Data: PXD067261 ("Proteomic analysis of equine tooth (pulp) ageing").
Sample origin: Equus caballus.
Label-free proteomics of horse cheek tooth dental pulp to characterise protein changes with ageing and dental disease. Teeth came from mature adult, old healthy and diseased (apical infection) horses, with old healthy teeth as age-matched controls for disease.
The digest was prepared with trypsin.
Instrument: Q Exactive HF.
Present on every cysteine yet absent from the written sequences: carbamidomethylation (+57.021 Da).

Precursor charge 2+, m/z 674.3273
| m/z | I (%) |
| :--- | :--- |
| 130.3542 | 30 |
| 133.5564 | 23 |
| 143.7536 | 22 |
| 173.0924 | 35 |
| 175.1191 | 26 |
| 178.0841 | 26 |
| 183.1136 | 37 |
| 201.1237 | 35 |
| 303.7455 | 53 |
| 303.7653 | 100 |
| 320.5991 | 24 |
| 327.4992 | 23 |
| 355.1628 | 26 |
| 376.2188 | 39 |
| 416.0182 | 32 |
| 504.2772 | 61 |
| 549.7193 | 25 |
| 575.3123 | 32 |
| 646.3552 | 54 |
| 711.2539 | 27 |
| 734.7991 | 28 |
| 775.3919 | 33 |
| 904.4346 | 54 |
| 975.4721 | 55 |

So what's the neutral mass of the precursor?
The m/z less the proton mass (1.00728), all multiplied by 2, is 1346.640 Da.

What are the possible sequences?
GDVTAEEAAGASAAK
Match confidence: 0.99
Could also be: none found

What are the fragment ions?
173.09 → int. TA
201.12 → y2-NH3
355.16 → b4-H2O
376.22 → y4
504.28 → y6
575.31 → y7
646.36 → y8
775.39 → y9
904.43 → y10
975.47 → y11

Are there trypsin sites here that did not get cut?
Missed sites: 0.

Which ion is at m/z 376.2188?
The signal at m/z 376.2188 corresponds to y4, namely the last 4 residues (SAAK), charge 1+.